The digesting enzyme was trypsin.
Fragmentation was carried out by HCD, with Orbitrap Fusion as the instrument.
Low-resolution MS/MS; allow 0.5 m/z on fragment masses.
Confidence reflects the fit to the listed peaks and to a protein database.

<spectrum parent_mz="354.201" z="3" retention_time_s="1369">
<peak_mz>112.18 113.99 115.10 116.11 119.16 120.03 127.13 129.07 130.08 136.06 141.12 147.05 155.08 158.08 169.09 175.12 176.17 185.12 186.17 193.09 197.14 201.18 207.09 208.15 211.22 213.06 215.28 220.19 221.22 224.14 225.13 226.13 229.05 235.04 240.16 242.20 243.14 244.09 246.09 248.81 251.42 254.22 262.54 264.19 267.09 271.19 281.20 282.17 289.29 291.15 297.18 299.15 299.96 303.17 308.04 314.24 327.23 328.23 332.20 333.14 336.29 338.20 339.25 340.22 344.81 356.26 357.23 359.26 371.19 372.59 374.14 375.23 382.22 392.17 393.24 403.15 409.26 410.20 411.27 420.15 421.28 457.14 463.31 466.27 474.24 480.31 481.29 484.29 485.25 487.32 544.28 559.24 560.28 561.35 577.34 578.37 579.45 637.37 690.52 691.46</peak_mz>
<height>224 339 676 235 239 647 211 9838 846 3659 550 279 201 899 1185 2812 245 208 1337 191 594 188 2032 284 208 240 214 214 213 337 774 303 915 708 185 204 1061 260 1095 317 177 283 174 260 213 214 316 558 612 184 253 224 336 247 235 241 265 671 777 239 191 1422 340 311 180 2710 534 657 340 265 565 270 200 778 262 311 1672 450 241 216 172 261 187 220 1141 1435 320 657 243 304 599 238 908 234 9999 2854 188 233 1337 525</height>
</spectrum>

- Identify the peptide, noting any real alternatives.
  GAGGKLPAYAR - 99%

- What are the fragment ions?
  b2+ (129.07), Y immonium (136.06), a3+ or y1-NH3+ (158.08), y1+ (175.12), b3+ or b5++ (186.17), b4+ (243.14), y2+ (246.09), b5+ (371.19), y3+ (409.26), y3+ 13C (410.20), y4+ (480.31), y4+ 13C (481.29), b6+ (484.29), b6+ 13C (485.25), y5-NH3+ (560.28), y5-NH3+ 13C (561.35), y5+ (577.34), y5+ 13C (578.37), y6+ (690.52), y6+ 13C (691.46)